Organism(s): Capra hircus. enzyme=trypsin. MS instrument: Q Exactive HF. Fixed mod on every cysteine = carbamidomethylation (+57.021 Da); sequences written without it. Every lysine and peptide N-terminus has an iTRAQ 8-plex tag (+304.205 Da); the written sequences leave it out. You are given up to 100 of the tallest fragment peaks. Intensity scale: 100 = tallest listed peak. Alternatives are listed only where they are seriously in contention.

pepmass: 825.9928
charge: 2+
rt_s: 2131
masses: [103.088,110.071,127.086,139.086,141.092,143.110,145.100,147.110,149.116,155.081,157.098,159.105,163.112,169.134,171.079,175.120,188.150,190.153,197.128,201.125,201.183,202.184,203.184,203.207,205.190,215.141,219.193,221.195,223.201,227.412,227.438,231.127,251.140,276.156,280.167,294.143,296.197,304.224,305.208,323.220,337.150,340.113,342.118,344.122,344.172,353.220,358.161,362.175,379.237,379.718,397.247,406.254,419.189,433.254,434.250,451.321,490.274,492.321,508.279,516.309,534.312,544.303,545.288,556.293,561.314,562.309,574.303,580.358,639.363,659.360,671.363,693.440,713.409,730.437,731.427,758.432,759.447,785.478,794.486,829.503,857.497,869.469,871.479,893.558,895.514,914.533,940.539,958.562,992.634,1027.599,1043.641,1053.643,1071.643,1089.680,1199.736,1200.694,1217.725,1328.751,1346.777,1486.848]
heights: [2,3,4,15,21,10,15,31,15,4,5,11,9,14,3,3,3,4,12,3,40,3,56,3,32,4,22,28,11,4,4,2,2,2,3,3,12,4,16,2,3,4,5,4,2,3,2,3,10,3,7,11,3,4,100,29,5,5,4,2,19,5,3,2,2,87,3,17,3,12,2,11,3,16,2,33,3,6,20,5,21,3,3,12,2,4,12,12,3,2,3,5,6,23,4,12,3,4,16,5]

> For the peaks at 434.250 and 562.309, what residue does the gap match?
It works out to 128.059, which fits glutamine (Q) (residue mass 128.059).

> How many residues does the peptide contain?
A total of 9 residues.

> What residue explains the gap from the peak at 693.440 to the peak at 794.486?
For a gap of 101.046, the match is threonine (T), with residue mass 101.048.

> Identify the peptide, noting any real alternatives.
EQPVVTLEK
Conf.: confident

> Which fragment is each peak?
y(1) +K: 451.321
y(2) +E: 580.358
y(3) +L: 693.440
y(4) +T: 794.486
y(5) +V: 893.558
y(6) +V: 992.634
y(7) +P: 1089.680
y(8) +Q: 1217.725
b(1) +E: 434.250
b(2) +Q: 562.309
b(3) +P: 659.360
b(4) +V: 758.432
b(5) +V: 857.497
b(6) +T: 958.562
b(7) +L: 1071.643
b(8) +E: 1200.694
y(8)-H2O: 1199.736
b(2)-H2O: 544.303
b(2)-NH3: 545.288
b(6)-H2O: 940.539
b(7)-H2O: 1053.643
a(1): 406.254
a(2): 534.312
a(4): 730.437
a(5): 829.503
a(7): 1043.641
internal PV-CO: 169.134
internal PV: 197.128
internal PVV: 296.197

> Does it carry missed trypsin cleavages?
No.

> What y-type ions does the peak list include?
y1, y2, y3, y4, y5, y6, y7 and y8.